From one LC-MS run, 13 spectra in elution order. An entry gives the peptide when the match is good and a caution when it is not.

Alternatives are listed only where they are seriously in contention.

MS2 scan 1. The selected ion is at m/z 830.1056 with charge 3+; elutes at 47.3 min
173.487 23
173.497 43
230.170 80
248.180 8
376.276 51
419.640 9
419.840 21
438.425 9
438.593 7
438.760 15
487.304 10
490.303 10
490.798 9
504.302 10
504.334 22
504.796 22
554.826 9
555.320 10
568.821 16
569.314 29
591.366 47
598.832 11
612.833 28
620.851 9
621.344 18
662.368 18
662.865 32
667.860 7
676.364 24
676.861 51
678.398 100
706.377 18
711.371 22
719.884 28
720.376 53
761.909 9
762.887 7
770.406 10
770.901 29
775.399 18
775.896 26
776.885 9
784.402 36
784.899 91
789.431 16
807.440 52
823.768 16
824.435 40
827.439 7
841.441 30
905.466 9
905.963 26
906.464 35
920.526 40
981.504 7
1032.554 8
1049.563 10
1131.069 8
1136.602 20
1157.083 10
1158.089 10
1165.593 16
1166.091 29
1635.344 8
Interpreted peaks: 376.276 y1 +K[+229.1629], 504.334 y2 +Q, 591.366 y3 +S, 678.398 y4 +S, 807.440 y5 +E, 920.526 y6 +L, 1049.563 y7 +E, 1136.602 y8 +S, 504.796 b4++, 569.314 b5++ +E, 612.833 b6++ +S, 676.861 b7++ +Q, 720.376 b8++ +S, 784.899 b9++ +E, 841.441 b10++ +L, 905.963 b11++ +E, 487.304 y2-NH3, 789.431 y5-H2O, 1032.554 y7-NH3, 667.860 b7-H2O++, 711.371 b8-H2O++, 775.896 b9-H2O++, 824.435 parent-NH3+++, 230.170 tag ion, 906.464 b11++ isotope
Match: [+229.1629]-Q[+0.9840]K[+229.1629]YEESQSELESSQK[+229.1629]
P(correct): 95%
Other contenders: none

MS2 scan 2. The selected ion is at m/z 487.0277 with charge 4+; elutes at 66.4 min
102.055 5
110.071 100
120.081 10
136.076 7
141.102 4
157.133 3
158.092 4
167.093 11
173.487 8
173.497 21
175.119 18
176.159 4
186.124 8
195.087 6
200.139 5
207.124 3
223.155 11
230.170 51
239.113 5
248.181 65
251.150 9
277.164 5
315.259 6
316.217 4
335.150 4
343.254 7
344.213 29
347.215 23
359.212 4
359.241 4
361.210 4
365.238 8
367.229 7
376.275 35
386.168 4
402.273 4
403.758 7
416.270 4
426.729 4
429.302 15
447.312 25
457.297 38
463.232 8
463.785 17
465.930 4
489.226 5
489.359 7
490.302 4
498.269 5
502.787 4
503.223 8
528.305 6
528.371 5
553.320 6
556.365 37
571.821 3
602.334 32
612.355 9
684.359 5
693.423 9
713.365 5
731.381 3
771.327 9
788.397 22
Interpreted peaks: 602.334 y3 +EK[+229.1629]D[-18.0106], 731.381 y4 +E, 788.397 y5 +G, 463.232 y6++ +H, 344.213 b1 +[+229.1629]-N, 457.297 b2 +L, 556.365 b3 +V, 693.423 b4 +H, 347.215 b4++, 403.758 b5++ +I, 713.365 y4-H2O, 316.217 a1, 429.302 a2, 528.371 a3, 167.093 HG-CO internal, 195.087 HG internal, 223.155 HI-CO internal, 239.113 TH internal, 251.150 HI internal, 102.055 immonium E, 110.071 immonium H, 230.170 tag ion
Match: [+229.1629]-NLVHIITHGEEK[+229.1629]D[-18.0106]
P(correct): 55%
Other contenders: [+229.1629]-NLVHIITHGEE[-18.0106]K[+229.1629]D [30%]; [+229.1629]-NLVHIITHGE[-18.0106]EK[+229.1629]D [5%]

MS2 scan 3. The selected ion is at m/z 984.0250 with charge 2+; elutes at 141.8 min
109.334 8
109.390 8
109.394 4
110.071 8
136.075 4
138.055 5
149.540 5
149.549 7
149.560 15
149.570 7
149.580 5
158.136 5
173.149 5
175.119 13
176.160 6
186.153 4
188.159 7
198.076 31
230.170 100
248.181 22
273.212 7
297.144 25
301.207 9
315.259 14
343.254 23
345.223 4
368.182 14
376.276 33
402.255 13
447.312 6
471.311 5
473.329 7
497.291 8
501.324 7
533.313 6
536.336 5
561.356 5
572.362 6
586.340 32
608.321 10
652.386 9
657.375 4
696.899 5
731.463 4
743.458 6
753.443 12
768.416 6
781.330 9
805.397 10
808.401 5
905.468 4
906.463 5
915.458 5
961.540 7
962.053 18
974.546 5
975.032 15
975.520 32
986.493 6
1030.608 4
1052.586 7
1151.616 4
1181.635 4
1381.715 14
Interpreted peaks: none made
Match: unidentified

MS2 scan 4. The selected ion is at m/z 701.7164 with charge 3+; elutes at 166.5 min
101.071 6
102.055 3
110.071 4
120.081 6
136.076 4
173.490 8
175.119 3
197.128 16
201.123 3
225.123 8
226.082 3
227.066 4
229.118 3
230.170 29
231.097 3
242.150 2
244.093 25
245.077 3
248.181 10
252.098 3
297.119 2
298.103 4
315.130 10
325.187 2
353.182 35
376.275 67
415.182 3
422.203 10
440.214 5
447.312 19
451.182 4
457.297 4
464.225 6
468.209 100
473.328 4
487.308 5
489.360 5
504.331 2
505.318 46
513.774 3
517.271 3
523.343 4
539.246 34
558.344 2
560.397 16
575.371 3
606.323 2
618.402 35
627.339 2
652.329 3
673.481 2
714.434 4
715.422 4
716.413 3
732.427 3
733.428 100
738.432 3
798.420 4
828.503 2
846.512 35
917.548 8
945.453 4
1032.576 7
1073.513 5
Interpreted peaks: 376.275 y1 +K[+229.1629], 447.312 y2 +A, 560.397 y3 +I, 673.481 y4 +I, 917.548 y6 +DE, 457.297 b2 +[+229.1629]-NL, 558.344 b3 +T, 798.420 b5 +E[-18.0106]E, 945.453 b6 +M[+15.9949], 1073.513 b8 +AG, 102.055 immonium E, 230.170 tag ion
Match: [+229.1629]-NLTE[-18.0106]EM[+15.9949]AGLDEIIAK[+229.1629]
P(correct): 45%
Other contenders: [+229.1629]-NLTEE[-18.0106]M[+15.9949]AGLDEIIAK[+229.1629] [45%]

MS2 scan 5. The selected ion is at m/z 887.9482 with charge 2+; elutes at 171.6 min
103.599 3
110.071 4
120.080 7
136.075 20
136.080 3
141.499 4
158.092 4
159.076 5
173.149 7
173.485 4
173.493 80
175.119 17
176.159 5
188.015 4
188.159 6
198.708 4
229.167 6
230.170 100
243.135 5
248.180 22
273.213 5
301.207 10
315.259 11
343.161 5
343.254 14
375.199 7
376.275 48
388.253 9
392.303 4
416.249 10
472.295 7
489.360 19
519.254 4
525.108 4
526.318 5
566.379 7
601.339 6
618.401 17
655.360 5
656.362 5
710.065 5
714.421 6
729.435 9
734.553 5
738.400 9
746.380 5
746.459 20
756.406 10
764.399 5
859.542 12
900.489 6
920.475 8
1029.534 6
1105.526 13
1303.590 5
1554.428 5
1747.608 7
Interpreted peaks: 175.119 y1 +R, 375.199 y3 +AE, 746.380 y6 +EIE, 1303.590 y10, 343.254 b1 +[+229.1629]-I, 472.295 b2 +E, 601.339 b3 +E, 714.421 b4 +L, 900.489 b5 +E[+57.0215], 1029.534 b6 +E, 158.092 y1-NH3, 315.259 a1, 230.170 tag ion
Match: [+229.1629]-IEELE[+57.0215]EEIEAER
P(correct): 20%
Other contenders: [+229.1629]-IEELE[+57.0215]EELEAER [20%]; none of these [60%]

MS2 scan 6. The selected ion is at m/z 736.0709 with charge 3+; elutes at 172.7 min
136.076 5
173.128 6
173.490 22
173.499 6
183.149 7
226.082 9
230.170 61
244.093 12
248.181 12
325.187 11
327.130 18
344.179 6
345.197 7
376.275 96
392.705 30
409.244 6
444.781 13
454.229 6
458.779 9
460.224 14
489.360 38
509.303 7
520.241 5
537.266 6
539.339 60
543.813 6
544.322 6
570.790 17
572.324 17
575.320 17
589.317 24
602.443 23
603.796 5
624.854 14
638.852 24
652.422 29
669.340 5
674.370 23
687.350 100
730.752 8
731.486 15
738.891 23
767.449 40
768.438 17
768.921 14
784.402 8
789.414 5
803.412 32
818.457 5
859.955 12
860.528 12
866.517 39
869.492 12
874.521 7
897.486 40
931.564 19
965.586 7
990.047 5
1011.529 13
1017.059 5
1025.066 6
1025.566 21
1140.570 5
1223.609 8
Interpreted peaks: 376.275 y1 +K[+229.1629], 539.339 y2 +Y, 652.422 y3 +L, 767.449 y4 +D, 866.517 y5 +V, 965.586 y6 +V, 572.324 b2 +[+229.1629]-NK[+100.0160], 687.350 b3 +D, 344.179 b3++, 784.402 b4 +P, 392.705 b4++, 897.486 b5 +L, 1011.529 b6 +N, 1140.570 b7 +E, 570.790 b7++, 669.340 b3-H2O, 1223.609 b8-H2O, 869.492 a5, 226.082 NE-H2O internal, 244.093 NE internal, 325.187 PLN internal, 454.229 PLNE internal, 136.076 immonium Y, 230.170 tag ion
Match: [+229.1629]-NK[+100.0160]DPLNETVVDLYK[+229.1629]
P(correct): 90%
Other contenders: none

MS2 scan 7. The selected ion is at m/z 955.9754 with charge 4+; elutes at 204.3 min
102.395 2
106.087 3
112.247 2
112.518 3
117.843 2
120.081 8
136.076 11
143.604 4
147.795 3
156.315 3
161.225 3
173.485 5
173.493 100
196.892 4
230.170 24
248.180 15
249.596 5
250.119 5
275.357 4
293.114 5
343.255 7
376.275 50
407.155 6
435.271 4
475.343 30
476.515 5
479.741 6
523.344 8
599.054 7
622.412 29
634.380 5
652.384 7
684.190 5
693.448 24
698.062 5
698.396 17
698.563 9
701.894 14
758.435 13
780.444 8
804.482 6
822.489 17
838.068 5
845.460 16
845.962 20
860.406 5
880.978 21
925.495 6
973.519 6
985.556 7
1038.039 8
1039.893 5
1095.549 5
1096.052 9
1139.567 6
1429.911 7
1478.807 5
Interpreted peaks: 376.275 y1 +K[+229.1629], 475.343 y2 +V, 622.412 y3 +F, 693.448 y4 +A, 822.489 y5 +E, 985.556 y6 +Y, 343.255 b1 +[+229.1629]-L, 701.894 b8++, 758.435 b9++ +L, 1096.052 b15++, 1139.567 b16++ +S, 804.482 y5-H2O, 407.155 NYE internal, 120.081 immonium F, 136.076 immonium Y, 230.170 tag ion
Match: [+229.1629]-LTEDEVEK[+229.1629]LMAGQE[+43.9898]DSNGC[+57.0215]INYEAFVK[+229.1629]
P(correct): 30%
Other contenders: none of these [70%]

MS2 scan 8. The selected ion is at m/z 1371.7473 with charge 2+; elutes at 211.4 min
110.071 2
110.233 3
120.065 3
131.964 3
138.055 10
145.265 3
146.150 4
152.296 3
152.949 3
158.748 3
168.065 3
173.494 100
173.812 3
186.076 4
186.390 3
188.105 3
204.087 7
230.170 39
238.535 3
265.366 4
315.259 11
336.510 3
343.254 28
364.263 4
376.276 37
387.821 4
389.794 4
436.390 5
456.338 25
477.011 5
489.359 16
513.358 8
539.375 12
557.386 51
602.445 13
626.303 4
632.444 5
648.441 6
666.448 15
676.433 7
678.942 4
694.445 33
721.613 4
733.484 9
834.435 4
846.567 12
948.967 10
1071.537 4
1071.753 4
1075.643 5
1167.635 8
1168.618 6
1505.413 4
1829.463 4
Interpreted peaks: 376.276 y1 +K[+229.1629], 489.359 y2 +I, 602.445 y3 +L, 733.484 y4 +M, 846.567 y5 +I, 1075.643 y7 +ND, 343.254 b1 +[+229.1629]-I, 456.338 b2 +I, 557.386 b3 +T, 694.445 b4 +H, 1167.635 b8, 834.435 b13++, 948.967 b15++ +ND, 539.375 b3-H2O, 676.433 b4-H2O, 315.259 a1, 666.448 a4, 110.071 immonium H, 230.170 tag ion
Match: [+229.1629]-IITHPNFN[+0.9840]GNTLDNDIMLIK[+229.1629]
P(correct): 90%
Other contenders: [+229.1629]-IITHPN[+0.9840]FNGNTLDNDIMLIK[+229.1629] [5%]

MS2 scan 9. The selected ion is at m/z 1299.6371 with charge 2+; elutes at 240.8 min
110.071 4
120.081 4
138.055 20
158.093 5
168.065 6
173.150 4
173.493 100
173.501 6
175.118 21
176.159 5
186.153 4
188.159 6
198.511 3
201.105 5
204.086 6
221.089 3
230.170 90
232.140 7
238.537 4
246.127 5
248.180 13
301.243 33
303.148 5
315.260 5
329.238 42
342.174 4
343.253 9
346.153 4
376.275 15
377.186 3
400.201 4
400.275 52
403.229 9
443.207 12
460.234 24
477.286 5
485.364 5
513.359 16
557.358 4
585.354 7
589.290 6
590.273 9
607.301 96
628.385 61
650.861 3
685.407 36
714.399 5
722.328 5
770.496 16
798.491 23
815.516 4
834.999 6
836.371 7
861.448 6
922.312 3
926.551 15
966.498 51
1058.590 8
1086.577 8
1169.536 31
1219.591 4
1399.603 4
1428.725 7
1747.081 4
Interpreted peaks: 175.118 y1 +R, 232.140 y2 +G, 460.234 y4 +PM, 607.301 y5 +F, 722.328 y6 +D, 836.371 y7 +N, 1169.536 y10 +GYI, 329.238 b1 +[+229.1629]-V, 400.275 b2 +A, 513.359 b3 +L, 628.385 b4 +D, 685.407 b5 +G, 798.491 b6 +I, 926.551 b7 +Q, 1086.577 b8 +C[+57.0215], 1428.725 b12, 158.093 y1-NH3, 346.153 y3-NH3, 443.207 y4-NH3, 590.273 y5-NH3, 301.243 a1, 485.364 a3, 770.496 a6, 1058.590 a8, 120.081 immonium F, 230.170 tag ion
Match: [+229.1629]-VALDGIQC[+57.0215]LGGN[+0.9840]GYINDFPMGR via the M+1 peak
P(correct): 90%
Other contenders: none

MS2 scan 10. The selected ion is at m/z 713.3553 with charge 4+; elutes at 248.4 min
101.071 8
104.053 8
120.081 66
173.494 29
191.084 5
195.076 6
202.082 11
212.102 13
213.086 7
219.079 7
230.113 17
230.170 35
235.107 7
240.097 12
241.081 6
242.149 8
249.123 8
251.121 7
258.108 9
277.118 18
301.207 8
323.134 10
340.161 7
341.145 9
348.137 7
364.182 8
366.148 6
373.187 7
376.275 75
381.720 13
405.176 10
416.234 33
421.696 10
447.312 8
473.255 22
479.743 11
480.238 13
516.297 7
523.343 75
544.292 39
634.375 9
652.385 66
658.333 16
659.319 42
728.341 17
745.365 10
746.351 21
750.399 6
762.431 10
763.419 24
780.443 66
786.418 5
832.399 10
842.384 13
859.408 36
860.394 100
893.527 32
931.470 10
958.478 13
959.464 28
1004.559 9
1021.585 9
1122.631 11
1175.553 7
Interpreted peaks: 376.275 y1 +K[+229.1629], 523.343 y2 +F, 652.385 y3 +E, 780.443 y4 +Q, 893.527 y5 +I, 1021.585 y6 +Q, 1122.631 y7 +T, 301.207 b1 +[+229.1629]-A, 416.234 b2 +D, 473.255 b3 +G, 544.292 b4 +A, 659.319 b5 +N[+0.9840], 746.351 b6 +S, 860.394 b7 +N, 959.464 b8 +V, 634.375 y3-H2O, 762.431 y4-H2O, 763.419 y4-NH3, 381.720 y4-H2O++, 1004.559 y6-NH3, 728.341 b6-H2O, 842.384 b7-H2O, 1175.553 b10-H2O, 516.297 a4, 832.399 a7, 931.470 a8, 191.084 SM-CO internal, 202.082 SN internal, 212.102 QT-H2O internal, 219.079 SM internal, 230.113 QT internal, 235.107 FS internal, 240.097 EQ-H2O internal, 242.149 QI internal, 249.123 FE-CO internal, 258.108 EQ internal, 277.118 FE internal, 348.137 FSM-H2O internal, 366.148 FSM internal, 405.176 FEQ internal, 101.071 immonium Q, 104.053 immonium M, 120.081 immonium F, 230.170 tag ion
Match: [+229.1629]-ADGAN[+0.9840]SNVFSMFEQTQIQEFK[+229.1629]
P(correct): 65%
Other contenders: [+229.1629]-ADGANSN[+0.9840]VFSMFEQTQIQEFK[+229.1629] [30%]

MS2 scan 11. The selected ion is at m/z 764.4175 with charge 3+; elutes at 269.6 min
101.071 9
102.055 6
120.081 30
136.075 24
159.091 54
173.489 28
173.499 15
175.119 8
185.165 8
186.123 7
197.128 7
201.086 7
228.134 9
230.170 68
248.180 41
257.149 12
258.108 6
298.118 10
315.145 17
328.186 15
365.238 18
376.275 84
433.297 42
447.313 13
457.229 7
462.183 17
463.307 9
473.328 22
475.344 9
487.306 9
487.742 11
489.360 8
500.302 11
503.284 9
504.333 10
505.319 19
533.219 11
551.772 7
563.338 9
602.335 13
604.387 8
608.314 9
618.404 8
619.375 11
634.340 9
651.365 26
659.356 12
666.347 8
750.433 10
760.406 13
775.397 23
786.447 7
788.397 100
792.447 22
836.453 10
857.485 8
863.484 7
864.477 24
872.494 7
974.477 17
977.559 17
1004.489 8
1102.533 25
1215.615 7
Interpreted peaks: 376.275 y1 +K[+229.1629], 433.297 y2 +G, 651.365 y3 +W[+31.9898], 750.433 y4 +V, 864.477 y5 +N, 977.559 y6 +L, 487.306 b3 +[+229.1629]-GLS, 602.335 b4 +D, 659.356 b5 +G, 788.397 b6 +E, 974.477 b7 +W, 1102.533 b8 +Q, 1215.615 b9 +L, 634.340 y3-NH3, 836.453 y12-H2O++, 760.406 a6, 228.134 LN internal, 315.145 WQ internal, 101.071 immonium Q, 102.055 immonium E, 159.091 immonium W, 230.170 tag ion
Match: [+229.1629]-GLSDGEWQLVLNVW[+31.9898]GK[+229.1629]
P(correct): 90%
Other contenders: none

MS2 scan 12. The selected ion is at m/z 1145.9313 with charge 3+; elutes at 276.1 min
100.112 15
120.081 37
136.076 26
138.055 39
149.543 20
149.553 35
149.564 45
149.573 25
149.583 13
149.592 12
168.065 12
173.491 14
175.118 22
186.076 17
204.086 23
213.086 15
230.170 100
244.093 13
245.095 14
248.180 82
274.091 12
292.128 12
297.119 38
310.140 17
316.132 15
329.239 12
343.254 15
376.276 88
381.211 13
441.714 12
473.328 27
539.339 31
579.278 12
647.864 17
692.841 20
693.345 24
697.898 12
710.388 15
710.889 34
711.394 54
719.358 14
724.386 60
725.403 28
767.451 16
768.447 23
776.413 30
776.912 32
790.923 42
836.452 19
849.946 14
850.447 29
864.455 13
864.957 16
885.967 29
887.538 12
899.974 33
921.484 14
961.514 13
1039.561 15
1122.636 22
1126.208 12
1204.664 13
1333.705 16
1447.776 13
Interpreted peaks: 376.276 y1 +K[+229.1629], 768.447 y5, 1122.636 y9, 711.394 y12++ +LGE, 719.358 b4, 120.081 immonium F, 136.076 immonium Y, 230.170 tag ion
Match: [+229.1629]-ENM[+15.9949]VYQFQVAAMNIAGLGEPSAVSASFK[+229.1629] via the M+2 peak
P(correct): 40%
Other contenders: [+229.1629]-LTWTFNNNIIPAHFDRLNGHSELVIER [10%]; none of these [50%]

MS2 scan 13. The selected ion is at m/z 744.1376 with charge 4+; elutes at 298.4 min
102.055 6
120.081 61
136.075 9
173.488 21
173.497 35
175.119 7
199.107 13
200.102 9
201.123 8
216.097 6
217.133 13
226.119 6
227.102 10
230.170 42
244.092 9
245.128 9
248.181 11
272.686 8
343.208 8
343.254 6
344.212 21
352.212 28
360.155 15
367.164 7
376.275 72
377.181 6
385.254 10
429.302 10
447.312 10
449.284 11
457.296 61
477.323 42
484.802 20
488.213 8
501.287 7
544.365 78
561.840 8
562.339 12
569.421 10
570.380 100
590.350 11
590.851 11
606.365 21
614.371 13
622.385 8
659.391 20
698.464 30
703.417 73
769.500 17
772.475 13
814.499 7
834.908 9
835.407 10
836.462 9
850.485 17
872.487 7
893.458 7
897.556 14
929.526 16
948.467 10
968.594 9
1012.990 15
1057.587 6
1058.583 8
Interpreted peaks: 376.275 y1 +K[+229.1629], 477.323 y2 +T, 606.365 y3 +E, 703.417 y4 +P, 352.212 y4++, 850.485 y5 +F, 893.458 y13++, 344.212 b1 +[+229.1629]-N, 457.296 b2 +I, 570.380 b3 +I, 814.499 b5 +PF, 929.526 b6 +D, 1057.587 b7 +Q, 343.208 y4-H2O++, 429.302 a2, 199.107 PE-CO internal, 216.097 DQ-CO internal, 217.133 PF-CO internal, 227.102 PE internal, 244.092 DQ internal, 245.128 PF internal, 360.155 PFD internal, 488.213 PFDQ internal, 102.055 immonium E, 120.081 immonium F, 230.170 tag ion, 1058.583 b7 isotope
Match: [+229.1629]-NIIPFDQMTIEDLNEVFPETK[+229.1629] and a sodium ion in place of a proton (+21.982 Da), position not fixed by the fragments
P(correct): 90%
Other contenders: none

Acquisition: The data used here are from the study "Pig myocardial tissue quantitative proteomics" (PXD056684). Origin (species): Sus scrofa domesticus. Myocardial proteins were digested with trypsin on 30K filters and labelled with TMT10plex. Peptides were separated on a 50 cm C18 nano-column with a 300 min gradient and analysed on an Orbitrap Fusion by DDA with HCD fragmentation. Recorded for this sample: strain: Large White; material: myocardial tissue. Digestion was done with trypsin. Instrument and fragmentation method: Orbitrap Fusion, HCD.